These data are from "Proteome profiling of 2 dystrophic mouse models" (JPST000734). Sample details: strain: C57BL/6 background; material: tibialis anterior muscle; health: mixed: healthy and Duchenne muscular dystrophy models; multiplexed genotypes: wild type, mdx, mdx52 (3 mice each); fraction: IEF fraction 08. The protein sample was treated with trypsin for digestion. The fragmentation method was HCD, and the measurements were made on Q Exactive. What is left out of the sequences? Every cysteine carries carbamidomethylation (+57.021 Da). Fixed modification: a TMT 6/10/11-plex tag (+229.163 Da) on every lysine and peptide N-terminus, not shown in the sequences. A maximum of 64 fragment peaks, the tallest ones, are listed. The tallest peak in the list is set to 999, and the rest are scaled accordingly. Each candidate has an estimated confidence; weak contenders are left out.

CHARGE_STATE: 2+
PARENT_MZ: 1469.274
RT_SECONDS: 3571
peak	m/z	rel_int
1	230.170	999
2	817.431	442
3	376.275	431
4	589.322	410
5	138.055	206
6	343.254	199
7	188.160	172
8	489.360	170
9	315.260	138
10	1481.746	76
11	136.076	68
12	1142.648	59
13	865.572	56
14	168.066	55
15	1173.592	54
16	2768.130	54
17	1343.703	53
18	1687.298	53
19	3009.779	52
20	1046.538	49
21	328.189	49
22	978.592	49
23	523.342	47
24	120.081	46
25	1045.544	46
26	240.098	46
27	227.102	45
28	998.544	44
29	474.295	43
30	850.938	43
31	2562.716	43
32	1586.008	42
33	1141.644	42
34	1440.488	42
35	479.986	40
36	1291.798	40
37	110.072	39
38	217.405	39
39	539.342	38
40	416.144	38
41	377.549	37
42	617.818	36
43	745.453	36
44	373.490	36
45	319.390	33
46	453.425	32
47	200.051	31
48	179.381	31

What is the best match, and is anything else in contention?
LMDLDVEQLGIPEQEYSCVIK - 0.99

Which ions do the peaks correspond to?
immonium Y at 136.076, PE internal at 227.102, cleaved tag at 230.170, a1 at 315.260, LDV internal at 328.189, b1 at 343.254, y1 at 376.275, b2 at 474.295, y2 at 489.360, b3 at 589.322, b5 at 817.431, y6 at 998.544, b7 at 1045.544, b8 at 1173.592, b10 at 1343.703, y10 at 1481.746

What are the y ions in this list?
y1, y2, y6 and y10.

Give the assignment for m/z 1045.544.
That peak, m/z 1045.544, is b7: the first 7 residues (LMDLDVE), charge 1+.

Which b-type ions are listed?
b1, b2, b3, b5, b7, b8 and b10.